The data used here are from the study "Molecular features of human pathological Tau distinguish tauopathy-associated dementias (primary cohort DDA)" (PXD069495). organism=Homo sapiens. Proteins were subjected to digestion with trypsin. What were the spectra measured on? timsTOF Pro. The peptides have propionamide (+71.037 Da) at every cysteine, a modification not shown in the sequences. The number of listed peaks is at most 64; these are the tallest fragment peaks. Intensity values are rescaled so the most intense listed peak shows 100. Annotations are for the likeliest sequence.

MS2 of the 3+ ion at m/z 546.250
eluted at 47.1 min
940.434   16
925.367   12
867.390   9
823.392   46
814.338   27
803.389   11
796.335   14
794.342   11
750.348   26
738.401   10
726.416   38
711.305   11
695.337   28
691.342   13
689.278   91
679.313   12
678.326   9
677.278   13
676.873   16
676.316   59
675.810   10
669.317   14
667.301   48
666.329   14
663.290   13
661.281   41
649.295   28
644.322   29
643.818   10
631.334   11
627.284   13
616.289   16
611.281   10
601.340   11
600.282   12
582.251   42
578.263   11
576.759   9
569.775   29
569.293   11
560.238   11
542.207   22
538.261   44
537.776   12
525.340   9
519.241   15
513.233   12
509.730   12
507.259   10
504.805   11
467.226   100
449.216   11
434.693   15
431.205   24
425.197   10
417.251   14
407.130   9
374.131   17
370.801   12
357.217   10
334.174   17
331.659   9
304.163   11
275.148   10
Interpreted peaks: y2 304.163, y3 467.226, y4 538.261, y5 667.301, y6 814.338, b5 582.251, b6 695.337, b7 823.392, y3-H2O 449.216, y5-H2O 649.295, y6-H2O 796.335, y7-NH3 925.367, y8-H2O(2+) 519.241, b10-H2O(2+) 576.759
Peptide: DLEHSLQM[Oxidation]EAYER (0.99)
Mods: oxidation on M8
Calculated monoisotopic mass: 1635.7199 Da
Intensity explained: 34%
Cleavages seen: 7 of 12
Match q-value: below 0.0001
Organism: Homo sapiens
Residues the ladder does not order: D1-S5, E12-R13
Apparently also in the isolation window: FPAEDEFPDLSAHNNHM[Oxidation]AK [z=4] - b5 560.238, y5 616.289, b6 689.278, y7 867.390